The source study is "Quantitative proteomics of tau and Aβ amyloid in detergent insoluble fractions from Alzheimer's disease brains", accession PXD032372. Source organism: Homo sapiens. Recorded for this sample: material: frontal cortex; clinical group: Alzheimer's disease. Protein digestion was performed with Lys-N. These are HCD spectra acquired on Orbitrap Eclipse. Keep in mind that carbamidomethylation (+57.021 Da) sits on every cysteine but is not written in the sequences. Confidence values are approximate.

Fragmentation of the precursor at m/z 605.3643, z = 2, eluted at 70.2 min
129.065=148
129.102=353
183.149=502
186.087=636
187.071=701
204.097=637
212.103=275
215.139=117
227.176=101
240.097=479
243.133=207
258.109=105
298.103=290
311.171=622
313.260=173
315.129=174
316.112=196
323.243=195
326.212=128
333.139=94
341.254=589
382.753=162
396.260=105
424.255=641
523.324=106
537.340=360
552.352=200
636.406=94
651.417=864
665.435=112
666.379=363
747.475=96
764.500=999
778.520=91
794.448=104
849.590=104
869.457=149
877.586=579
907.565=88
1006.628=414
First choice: KIVPNVLLEQG
How sure: 99%
Other contenders: -
PTMs: none
Formula: C55H96N14O16
Calculated monoisotopic mass: 1208.7129 Da
Matched intensity: 83%
Bond coverage: 6 of 10
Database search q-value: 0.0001
Measured neutral mass: 1208.714 Da
Order taken from the database: K1-V3, P4-N5, Q10-G11
Peak labels: 186.087 y(2)-18 | 187.071 y(2)-17 | 204.097 y(2) | 212.103 int(PN) | 215.139 int(LE-28) | 227.176 int(LL) | 240.097 int(EQ-18) | 243.133 int(LE) | 258.109 int(EQ) | 311.171 int(VPN) | 313.260 a(3) | 315.129 y(3)-18 | 316.112 y(3)-17 | 323.243 b(3)-18 | 326.212 b(6)^2 | 333.139 y(3) | 341.254 b(3) | 382.753 b(7)^2 | 424.255 int(IVPN) | 537.340 int(PNVLL) | 552.352 b(5) | 651.417 b(6) | 666.379 int(PNVLLE) | 747.475 b(7)-17 | 764.500 b(7) | 849.590 a(8) | 877.586 b(8) | 1006.628 b(9)